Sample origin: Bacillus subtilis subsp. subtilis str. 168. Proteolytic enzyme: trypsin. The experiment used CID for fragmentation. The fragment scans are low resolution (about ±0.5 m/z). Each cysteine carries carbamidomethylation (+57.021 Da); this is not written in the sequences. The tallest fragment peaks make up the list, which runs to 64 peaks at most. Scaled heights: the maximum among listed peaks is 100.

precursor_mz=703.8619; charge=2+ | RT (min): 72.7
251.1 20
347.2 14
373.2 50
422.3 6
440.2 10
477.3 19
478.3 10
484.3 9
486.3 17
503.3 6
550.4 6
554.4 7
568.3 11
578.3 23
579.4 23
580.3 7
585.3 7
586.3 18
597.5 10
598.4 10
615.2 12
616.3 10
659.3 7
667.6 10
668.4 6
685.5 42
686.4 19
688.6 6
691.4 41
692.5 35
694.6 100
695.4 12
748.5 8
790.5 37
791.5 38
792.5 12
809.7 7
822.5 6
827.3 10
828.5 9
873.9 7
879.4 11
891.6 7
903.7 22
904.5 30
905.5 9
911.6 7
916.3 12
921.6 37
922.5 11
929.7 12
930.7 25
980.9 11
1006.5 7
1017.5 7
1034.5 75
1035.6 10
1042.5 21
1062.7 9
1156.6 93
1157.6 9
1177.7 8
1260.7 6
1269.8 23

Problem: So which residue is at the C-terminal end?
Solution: Lysine, i.e. K.

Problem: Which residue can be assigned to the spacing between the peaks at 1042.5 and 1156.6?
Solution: The residue mass of asparagine (N) is 114.0, which matches the gap of 114.1.

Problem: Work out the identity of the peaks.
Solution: b2 (251.1), b3-H2O (347.2), y3 (373.2), y7^2 (440.2), y4 (486.3), y5-NH3 (568.3), y5 (585.3), b5 (659.3), precursor-H2O^2 (694.6), y6 (748.5), b6 (822.5), y7 (879.4), b7 (921.6), b7+i (922.5), a8 (1006.5), b8-NH3 (1017.5), b8 (1034.5), b8+i (1035.6), y8 (1042.5), y9 (1156.6), y9+i (1157.6), b10 (1260.7), y10 (1269.8)

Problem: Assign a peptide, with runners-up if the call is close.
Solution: HLNYMYVLPEK
Match confidence: confident, 99%

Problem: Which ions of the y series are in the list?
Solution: y3, y4, y5, y6, y7, y8, y9 and y10.

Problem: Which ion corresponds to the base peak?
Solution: The ion precursor-H2O^2 accounts for m/z 694.6: the whole peptide after loss of water.